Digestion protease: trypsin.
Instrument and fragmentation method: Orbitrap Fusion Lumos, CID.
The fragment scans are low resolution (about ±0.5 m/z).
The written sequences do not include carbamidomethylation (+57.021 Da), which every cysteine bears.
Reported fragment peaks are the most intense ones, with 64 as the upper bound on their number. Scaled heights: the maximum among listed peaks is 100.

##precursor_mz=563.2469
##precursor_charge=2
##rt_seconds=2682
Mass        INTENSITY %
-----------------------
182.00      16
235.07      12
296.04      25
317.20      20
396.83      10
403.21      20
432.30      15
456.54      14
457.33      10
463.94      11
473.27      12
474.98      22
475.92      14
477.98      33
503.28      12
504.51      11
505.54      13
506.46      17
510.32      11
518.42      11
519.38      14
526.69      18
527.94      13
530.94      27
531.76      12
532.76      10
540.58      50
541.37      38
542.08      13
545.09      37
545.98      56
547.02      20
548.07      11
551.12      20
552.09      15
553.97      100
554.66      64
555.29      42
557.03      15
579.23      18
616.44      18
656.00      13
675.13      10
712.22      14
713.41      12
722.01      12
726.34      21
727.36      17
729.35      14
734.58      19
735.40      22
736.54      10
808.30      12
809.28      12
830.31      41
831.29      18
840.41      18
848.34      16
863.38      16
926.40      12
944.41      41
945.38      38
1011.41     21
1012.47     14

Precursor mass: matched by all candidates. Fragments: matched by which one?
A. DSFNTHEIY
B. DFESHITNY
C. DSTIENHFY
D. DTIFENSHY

Pick B, DFESHITNY.

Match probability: 99%
Peak labels:
- 182.00: y1+ +Y
- 296.04: y2+ +N
- 510.32: y4+ +IT
- 863.38: y7+ +ESH
- 432.30: y7++
- 729.35: b6+
- 830.31: b7+ +T
- 944.41: b8+ +N
- 926.40: b8-H2O+
- 235.07: a2+
- 553.97: precursor-H2O++
- 831.29: b7+ isotope